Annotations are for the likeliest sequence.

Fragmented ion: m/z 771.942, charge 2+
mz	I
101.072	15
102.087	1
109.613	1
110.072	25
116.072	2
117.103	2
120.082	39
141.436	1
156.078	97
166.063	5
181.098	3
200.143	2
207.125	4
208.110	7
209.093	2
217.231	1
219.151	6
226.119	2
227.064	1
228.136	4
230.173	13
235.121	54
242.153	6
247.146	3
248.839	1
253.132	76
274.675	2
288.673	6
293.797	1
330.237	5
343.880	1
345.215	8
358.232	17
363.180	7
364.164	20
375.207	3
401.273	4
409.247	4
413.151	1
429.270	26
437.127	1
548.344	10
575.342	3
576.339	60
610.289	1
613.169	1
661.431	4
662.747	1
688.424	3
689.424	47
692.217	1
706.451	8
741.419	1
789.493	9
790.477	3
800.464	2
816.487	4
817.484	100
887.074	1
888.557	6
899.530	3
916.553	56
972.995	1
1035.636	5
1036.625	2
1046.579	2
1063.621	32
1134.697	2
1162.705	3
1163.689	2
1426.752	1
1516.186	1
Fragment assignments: [(156.08, "y1 +H"), (253.13, "y2 +P"), (358.23, "b1 +(tmt)-Q"), (429.27, "b2 +A"), (576.34, "b3 +F"), (689.42, "b4 +L"), (817.48, "b5 +Q"), (916.55, "b6 +V"), (1063.62, "b7 +F"), (235.12, "y2-H2O"), (363.18, "y3-H2O"), (364.16, "y3-NH3"), (800.46, "b5-NH3"), (899.53, "b6-NH3"), (330.24, "a1"), (401.27, "a2"), (548.34, "a3"), (661.43, "a4"), (789.49, "a5"), (888.56, "a6"), (200.14, "int QV-CO"), (219.15, "int VF-CO"), (226.12, "int QP"), (228.14, "int QV"), (242.15, "int LQ"), (247.15, "int VF"), (375.21, "int QVF"), (101.07, "imm(Q)"), (110.07, "imm(H)"), (120.08, "imm(F)"), (230.17, "tag ion")]
Best hit: (tmt)-QAFLQVFVQPH
Match confidence: probable
Runners-up: none found
Modified residues: a TMT 6/10/11-plex tag on the N-terminus
Formula: C71[13C]4H112N17[15N]O17
Explained intensity: 88%
Backbone bonds with an ion: 9 of 10
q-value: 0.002
Measured neutral mass: 1541.869 Da
Specificity: one end was not made by the enzyme
Order taken from the database: V8-Q9

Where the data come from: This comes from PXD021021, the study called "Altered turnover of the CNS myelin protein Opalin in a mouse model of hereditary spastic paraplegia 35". The material is from Mus musculus. Experimental condition: material: brain myelin; mixed conditions: wild type and FA2H knockout at 6, 13 and 17 months. Protease used: trypsin. Instrument of acquisition: LTQ Orbitrap Velos. Peaks come from MaxQuant's processed lists, in which most multiply charged fragments are given as 1+.